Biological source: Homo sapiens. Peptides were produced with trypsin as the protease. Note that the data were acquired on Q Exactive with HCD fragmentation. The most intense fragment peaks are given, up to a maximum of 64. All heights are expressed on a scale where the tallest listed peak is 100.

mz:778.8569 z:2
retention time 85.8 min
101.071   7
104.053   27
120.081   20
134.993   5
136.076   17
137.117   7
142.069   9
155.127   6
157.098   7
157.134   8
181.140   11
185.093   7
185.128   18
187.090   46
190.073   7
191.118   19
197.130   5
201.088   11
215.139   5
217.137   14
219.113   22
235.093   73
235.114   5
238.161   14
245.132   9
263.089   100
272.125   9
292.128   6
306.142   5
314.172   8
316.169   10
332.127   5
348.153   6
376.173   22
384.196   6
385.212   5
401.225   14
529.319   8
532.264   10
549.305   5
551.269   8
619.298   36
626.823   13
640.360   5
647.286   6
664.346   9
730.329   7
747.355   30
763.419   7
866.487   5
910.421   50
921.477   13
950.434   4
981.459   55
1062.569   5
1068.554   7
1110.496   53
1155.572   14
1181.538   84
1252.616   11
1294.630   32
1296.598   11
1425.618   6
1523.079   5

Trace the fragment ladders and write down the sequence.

Neutral mass 1555.699 Da (precursor m/z 778.8569, 2+).

Start at 19.018 (water plus a proton) and follow the y series from the C-terminus:
y1 181.140: +162.122 = R(+6.02)
y2 238.161: +57.021 = G
y3 401.225: +163.064 = Y
y4 532.264: +131.039 = M
y5 619.298: +87.034 = S
y6 747.355: +128.057 = Q
y7 910.421: +163.066 = Y
y8 981.459: +71.038 = A
y9 1110.496: +129.037 = E
y10 1181.538: +71.042 = A
y11 1294.630: +113.092 = L/I
Step from the final y ion to the whole peptide (MH+): 262.08 = maybe D + F, or D + M(+15.99), or M + M; order not shown

b series | from N-terminus | start H+ (1.007):
b2 263.089: +262.082 = maybe D + F, or D + M(+15.99), or M + M; order not shown
b3 376.173: +113.084 = L/I
b? 647.286: +271.113 = maybe D + R; order not shown

Sequence with mass gaps: (262.082 Da)LAEAYQSMYGR(+6.02). I and L are not distinguished.

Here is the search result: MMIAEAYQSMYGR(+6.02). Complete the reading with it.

MM accounts for the 262.082 gap (calc. 262.081).
Its calculated mass is 1555.693 Da, and the precursor gives 1555.699.

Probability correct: 99%
Explained peaks:
  263.089 b2
  1181.538 y10
  235.093 a2
  981.459 y8
  1110.496 y9
  910.421 y7
  619.298 y5
  1294.630 y11
  747.355 y6
  104.053 imm. M
  376.173 b3
  185.128 IA internal
  136.076 imm. Y
  217.137 MI-CO internal
  401.225 y3
  238.161 y2
  201.088 AE internal
  181.140 y1
  532.264 y4
  316.169 MIA internal
  272.125 AEA internal
  245.132 MI internal
  157.134 IA-CO internal
  314.172 IAE internal
  101.071 imm. Q
  730.329 y6-NH3
  384.196 y3-NH3
  292.128 YQ internal
  647.286 b6
  385.212 IAEA internal